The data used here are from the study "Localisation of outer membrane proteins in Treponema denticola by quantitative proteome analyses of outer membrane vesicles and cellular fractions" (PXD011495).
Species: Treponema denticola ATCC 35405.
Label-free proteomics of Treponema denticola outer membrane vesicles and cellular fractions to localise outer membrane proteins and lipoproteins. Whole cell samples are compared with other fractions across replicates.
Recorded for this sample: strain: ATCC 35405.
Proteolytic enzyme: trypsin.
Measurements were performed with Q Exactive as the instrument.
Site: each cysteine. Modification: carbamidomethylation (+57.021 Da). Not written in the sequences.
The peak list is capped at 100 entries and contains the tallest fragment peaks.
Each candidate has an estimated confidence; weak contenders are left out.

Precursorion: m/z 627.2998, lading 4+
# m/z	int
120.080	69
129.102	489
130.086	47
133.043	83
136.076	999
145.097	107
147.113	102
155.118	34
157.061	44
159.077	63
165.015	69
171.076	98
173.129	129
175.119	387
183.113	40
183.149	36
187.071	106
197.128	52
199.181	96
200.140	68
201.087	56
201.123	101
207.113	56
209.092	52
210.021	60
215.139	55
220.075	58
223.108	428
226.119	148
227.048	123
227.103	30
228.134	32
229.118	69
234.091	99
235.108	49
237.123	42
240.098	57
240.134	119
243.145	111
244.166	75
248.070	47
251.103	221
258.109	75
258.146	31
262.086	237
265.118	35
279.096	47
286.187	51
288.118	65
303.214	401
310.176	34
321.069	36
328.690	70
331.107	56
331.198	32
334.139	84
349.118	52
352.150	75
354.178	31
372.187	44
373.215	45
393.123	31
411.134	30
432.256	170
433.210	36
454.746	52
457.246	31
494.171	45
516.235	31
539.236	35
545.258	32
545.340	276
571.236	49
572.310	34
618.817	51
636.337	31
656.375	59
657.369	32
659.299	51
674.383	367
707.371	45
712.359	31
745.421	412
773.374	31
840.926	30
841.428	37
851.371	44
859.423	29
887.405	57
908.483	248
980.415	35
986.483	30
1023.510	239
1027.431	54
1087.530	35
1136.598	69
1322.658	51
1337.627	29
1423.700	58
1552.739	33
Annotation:
ion	m/z
imm C(cam)	133.043
imm Y	136.076
internal TG	159.077
internal TV-CO	173.129
y1	175.119
internal TV-H2O	183.113
internal GE	187.071
internal AE	201.087
internal TV	201.123
internal YA-CO	207.113
internal CS-CO	220.075
internal SY-CO	223.108
internal LD	229.118
a2	234.091
internal YA	235.108
internal YT-CO	237.123
internal KE-H2O	240.134
internal NK	243.145
internal CS	248.070
internal SY	251.103
internal KE	258.146
b2	262.086
internal YT	265.118
internal DY	279.096
y2-NH3	286.187
internal ETG	288.118
y2	303.214
y5-H2O²⁺	328.690
b3-H2O	331.107
internal SYT-H2O	334.139
b3	349.118
internal SYT	352.150
internal NKE-H2O	354.178
internal NKE	372.187
y6²⁺	373.215
internal CSY-H2O	393.123
internal CSY	411.134
y3	432.256
y7²⁺	454.746
b4-H2O	494.171
y4	545.340
y5-H2O	656.375
y5	674.383
y12²⁺	712.359
y6	745.421
y14²⁺	840.926
y14²⁺ M+1	841.428
y7	908.483
y8	1023.510
y9	1136.598
y11	1322.658
y12	1423.700
y13	1552.739
ID: TCSYTVNKETGELDYAEIEKR
Estimated confidence: firm, 99%
Next best: none
Calculated monoisotopic mass: 2505.1693 Da
Precursor mass error: +0.3 ppm
Share of listed intensity explained: 70%
Protein's organism: Treponema denticola